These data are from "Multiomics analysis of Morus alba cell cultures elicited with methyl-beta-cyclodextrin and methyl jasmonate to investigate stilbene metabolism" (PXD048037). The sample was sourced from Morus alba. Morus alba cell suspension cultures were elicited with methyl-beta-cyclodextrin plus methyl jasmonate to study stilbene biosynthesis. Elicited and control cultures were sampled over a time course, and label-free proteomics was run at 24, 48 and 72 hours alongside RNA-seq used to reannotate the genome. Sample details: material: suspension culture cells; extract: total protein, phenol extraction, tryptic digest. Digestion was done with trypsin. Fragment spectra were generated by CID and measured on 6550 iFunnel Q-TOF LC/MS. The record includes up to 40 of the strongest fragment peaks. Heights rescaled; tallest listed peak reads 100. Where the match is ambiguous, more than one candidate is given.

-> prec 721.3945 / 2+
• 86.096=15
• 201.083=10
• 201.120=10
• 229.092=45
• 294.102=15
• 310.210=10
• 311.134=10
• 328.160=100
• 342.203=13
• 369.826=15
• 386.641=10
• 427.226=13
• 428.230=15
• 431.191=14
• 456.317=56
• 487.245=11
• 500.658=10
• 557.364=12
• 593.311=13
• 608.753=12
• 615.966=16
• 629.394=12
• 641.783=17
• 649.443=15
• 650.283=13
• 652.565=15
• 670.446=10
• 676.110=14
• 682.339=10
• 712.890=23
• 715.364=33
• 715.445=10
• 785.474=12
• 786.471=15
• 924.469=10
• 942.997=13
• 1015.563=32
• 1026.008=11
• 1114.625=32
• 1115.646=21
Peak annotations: L/I immonium (86.10), b2 (229.09), internal PLV (310.21), b3-NH3 (311.13), b3 (328.16), b4 (427.23), y4 (456.32), y5 (557.36), y6 (670.45), y7 (785.47), y9 (1015.56), y10 (1114.63)
Putative IDs:
1) NNVVTEDLTPLVK, strong, 90%
Elemental formula: C63H108N16O22; Precursor mass error: -5.5 ppm; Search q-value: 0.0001; Protein match: Uncharacterized protein (L484_022663, W9QXW2); Protein positions: 354-366; Order taken from the database: T5-E6, P10-K13